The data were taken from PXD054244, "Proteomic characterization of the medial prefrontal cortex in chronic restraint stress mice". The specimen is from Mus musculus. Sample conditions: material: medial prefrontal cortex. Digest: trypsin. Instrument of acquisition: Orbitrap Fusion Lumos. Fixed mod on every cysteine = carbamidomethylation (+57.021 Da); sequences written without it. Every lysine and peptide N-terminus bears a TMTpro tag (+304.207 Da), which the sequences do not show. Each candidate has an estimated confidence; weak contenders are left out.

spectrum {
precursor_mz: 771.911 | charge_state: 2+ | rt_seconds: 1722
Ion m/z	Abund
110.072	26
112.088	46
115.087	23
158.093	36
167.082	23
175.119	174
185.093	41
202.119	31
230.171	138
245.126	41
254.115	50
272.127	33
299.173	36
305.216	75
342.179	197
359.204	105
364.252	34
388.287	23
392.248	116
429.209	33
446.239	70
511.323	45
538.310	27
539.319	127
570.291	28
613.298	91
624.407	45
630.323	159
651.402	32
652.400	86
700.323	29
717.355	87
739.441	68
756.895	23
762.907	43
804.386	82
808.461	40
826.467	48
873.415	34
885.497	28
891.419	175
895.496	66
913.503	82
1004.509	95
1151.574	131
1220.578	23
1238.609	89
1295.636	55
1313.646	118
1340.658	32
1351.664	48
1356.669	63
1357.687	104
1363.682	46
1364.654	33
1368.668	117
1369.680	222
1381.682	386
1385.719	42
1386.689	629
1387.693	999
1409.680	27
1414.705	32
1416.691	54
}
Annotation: 342.179: y3-17, 891.419: y9, 175.119: y1, 630.323: y6, 1151.574: y11, 539.319: b2, 392.248: b1, 359.204: y3, 1004.509: y10, 613.298: y6-17, 717.355: y7, 652.400: b3, 913.503: b6, 804.386: y8, 305.216: intact tag, 446.239: y4, 739.441: b4, 895.496: b6-18, 254.115: int(SSP-18), 826.467: b5, 112.088: R-17 immonium, 624.407: a3, 511.323: a2, 762.907: precursor-18^2, 245.126: y2-17, 808.461: b5-18, 158.093: y1-17, 364.252: a1, 873.415: y9-18, 272.127: int(SSP), 429.209: y4-17, 700.323: y7-17, 885.497: a6
Assignment: SFISSSPSSPSR - 99%
Molecular formula: C60[13C]7H108N16[15N]2O23
Monoisotopic mass: 1541.8010 Da
Share of listed intensity explained: 42%